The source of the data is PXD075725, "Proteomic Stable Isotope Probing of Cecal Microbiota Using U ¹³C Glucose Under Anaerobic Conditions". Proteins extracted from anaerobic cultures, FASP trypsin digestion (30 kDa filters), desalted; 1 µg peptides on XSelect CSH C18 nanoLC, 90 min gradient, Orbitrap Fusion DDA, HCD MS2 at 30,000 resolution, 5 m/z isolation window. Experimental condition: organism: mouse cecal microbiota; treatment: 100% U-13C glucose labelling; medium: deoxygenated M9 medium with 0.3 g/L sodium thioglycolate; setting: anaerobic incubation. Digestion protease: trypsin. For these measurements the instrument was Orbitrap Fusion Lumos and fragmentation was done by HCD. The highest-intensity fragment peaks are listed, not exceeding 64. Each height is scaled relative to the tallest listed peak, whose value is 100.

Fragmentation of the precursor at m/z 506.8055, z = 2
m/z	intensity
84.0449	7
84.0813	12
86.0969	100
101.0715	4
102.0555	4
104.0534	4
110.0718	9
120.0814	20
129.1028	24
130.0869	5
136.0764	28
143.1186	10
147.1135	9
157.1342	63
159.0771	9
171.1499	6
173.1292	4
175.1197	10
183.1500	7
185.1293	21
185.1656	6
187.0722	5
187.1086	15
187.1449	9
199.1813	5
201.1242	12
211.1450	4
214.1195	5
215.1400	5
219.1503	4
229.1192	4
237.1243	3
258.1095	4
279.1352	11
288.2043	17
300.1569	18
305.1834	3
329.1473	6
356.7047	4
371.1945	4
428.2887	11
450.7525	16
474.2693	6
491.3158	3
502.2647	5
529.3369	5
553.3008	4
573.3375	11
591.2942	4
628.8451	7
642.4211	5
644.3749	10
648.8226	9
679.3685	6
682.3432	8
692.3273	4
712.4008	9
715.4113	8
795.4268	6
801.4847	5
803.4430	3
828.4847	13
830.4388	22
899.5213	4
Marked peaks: 86.10 immonium L/I | 157.13 a2 | 129.10 y1-H2O | 185.13 b2 | 300.16 b3 | 828.48 y8 | 84.08 immonium K-NH3 | 201.12 y2-NH3 | 428.29 y4 | 147.11 y1 | 529.34 y5 | 130.09 y1-NH3 | 642.42 y6 | 899.52 y9 | 258.11 internal ADA | 371.19 b4
Peptide candidates: {"LADALTPLAK": "secure"}
PTMs: none | Theoretical neutral mass: 1011.5964 Da | Matched intensity: 45% | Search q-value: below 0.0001 | Precursor neutral mass: 1011.596 Da | Residues whose order the peaks leave open: P7-A9